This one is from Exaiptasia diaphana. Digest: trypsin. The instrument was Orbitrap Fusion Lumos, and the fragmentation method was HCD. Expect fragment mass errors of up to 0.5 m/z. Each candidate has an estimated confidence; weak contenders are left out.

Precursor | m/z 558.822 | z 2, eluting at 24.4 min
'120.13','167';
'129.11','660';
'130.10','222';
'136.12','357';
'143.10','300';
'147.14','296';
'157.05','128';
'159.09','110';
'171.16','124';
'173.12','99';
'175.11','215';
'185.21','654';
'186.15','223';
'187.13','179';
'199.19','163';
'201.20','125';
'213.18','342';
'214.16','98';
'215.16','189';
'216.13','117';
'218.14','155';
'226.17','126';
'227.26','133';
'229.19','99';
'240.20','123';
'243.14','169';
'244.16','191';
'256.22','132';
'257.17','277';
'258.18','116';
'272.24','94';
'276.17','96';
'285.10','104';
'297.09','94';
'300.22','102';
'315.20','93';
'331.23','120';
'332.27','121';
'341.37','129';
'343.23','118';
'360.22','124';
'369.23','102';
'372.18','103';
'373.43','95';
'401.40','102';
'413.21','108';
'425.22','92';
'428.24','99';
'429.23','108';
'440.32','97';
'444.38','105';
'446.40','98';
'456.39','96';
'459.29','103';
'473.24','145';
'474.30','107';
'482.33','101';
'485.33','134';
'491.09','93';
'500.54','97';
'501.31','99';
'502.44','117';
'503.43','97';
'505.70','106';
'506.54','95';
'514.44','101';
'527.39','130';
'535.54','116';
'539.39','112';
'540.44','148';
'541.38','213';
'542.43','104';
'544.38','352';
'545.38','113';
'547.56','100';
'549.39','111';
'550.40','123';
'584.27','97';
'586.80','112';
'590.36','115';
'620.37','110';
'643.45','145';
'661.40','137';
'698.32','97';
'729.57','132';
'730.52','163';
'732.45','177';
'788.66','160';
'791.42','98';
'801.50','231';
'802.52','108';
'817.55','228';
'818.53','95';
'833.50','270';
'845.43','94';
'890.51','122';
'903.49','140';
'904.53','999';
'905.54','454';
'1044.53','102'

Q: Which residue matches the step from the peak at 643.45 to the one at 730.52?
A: The peaks are 87.07 apart, matching serine (S) with residue mass 87.03.

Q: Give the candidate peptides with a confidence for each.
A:
1) LVSSSVAIANR 99%

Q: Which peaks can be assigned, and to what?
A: y1 = 175.11; a2 = 185.21; b2 = 213.18; a3 = 272.24; b3 = 300.22; y3-NH3 = 343.23; y3 = 360.22; b4-H2O = 369.23; y4 = 473.24; y10^2 = 502.44; y5 = 544.38; y5 iso1 = 545.38; y6 = 643.45; y7 = 730.52; y8 = 817.55; y8 iso1 = 818.53; y9 = 904.53; y9 iso1 = 905.54